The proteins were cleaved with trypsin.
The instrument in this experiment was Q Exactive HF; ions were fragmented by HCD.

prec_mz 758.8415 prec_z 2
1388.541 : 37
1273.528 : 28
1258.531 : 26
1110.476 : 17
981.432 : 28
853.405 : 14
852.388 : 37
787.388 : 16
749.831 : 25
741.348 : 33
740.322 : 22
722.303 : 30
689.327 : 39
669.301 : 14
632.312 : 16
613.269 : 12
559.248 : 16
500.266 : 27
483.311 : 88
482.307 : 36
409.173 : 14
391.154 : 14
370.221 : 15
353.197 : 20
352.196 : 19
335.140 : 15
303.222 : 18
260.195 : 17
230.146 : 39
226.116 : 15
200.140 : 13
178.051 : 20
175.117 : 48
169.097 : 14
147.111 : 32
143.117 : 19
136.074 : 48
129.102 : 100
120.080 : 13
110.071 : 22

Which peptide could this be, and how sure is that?
KDYEEYGPSIC[+57.0215]R
Assignment confidence: high
Alternatives: none in contention

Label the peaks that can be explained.
imm. Y = 136.074; y1 = 175.117; b2-H2O = 226.116; y2 = 335.140; y5 = 632.312; y6 = 689.327; p-H2O++ = 749.831; y7 = 852.388; y8 = 981.432; y9 = 1110.476; y10 = 1273.528; y11 = 1388.541

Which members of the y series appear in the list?
y1, y2, y5, y6, y7, y8, y9, y10 and y11.

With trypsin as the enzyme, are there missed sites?
1 missed: after K1.